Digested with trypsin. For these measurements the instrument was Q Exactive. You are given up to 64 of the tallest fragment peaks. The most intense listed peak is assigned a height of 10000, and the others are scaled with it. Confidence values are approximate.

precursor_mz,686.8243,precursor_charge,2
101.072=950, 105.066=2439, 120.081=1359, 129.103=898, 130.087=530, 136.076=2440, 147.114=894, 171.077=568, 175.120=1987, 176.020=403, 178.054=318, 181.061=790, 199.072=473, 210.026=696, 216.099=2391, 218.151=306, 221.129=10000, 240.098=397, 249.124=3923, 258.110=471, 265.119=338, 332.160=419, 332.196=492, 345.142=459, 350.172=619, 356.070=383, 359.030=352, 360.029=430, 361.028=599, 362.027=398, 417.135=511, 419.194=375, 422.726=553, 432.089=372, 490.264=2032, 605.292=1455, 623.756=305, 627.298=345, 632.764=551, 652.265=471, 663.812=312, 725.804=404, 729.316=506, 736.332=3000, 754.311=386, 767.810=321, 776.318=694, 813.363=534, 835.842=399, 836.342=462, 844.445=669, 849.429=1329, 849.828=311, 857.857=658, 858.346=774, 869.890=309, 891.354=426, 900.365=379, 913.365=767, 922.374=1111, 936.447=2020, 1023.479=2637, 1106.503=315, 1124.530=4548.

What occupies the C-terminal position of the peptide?
Arginine, symbol R.

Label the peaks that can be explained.
F immonium = 120.08, y1 = 175.12, a2 = 221.13, b2 = 249.12, b3-H2O = 332.16, b3 = 350.17, b4-H2O = 419.19, y4 = 490.26, y5 = 605.29, y11-H2O++ = 627.30, y6 = 736.33, y8 = 936.45, y9 = 1023.48, y10 = 1124.53

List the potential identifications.
TFTSSLMDSIDR, probability 0.99